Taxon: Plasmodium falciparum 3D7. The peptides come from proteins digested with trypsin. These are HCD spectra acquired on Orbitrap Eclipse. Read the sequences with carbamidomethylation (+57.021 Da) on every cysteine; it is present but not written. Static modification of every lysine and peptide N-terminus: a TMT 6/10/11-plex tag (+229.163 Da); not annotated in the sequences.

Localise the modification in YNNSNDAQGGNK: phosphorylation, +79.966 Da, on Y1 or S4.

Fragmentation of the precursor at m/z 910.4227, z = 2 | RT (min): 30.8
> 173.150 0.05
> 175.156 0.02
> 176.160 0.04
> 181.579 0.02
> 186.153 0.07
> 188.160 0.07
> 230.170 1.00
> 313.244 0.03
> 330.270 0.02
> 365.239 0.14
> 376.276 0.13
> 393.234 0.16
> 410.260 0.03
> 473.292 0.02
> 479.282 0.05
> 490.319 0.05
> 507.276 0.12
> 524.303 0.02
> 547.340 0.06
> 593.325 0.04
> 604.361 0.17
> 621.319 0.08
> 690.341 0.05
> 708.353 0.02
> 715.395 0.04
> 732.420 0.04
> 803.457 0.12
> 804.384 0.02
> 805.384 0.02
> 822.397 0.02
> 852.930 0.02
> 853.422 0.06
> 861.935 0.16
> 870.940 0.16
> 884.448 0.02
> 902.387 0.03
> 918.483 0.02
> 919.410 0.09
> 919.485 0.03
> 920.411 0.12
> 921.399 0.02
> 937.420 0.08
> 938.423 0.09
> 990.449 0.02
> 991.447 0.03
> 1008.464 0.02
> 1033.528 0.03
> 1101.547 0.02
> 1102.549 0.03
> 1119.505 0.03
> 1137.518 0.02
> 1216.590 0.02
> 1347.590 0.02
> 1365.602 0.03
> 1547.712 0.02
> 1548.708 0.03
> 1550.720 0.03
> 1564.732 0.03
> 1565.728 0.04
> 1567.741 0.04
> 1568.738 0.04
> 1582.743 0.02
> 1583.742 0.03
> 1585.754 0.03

The evidence from b1 at 393.234, b2 at 507.276 and b3 at 621.319 fits S4 and not Y1. The modification resides on S4; written in full, YNNS(ph)NDAQGGNK.

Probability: 99%
Interpreted peaks: 230.170 tag ion | 604.361 y4 | 393.234 b1 | 365.239 a1 | 376.276 y1 | 507.276 b2 | 803.457 y6 | 919.410 b6-H3PO4 | 621.319 b3 | 547.340 y3 | 490.319 y2 | 690.341 b4-H3PO4 | 479.282 a2 | 732.420 y5 | 593.325 a3 | 715.395 y5-NH3 | 919.485 y7 M+1 | 918.483 y7 | 804.384 b5-H3PO4 | 990.449 b7-H3PO4 | 473.292 y2-NH3 | 1101.547 y9-H3PO4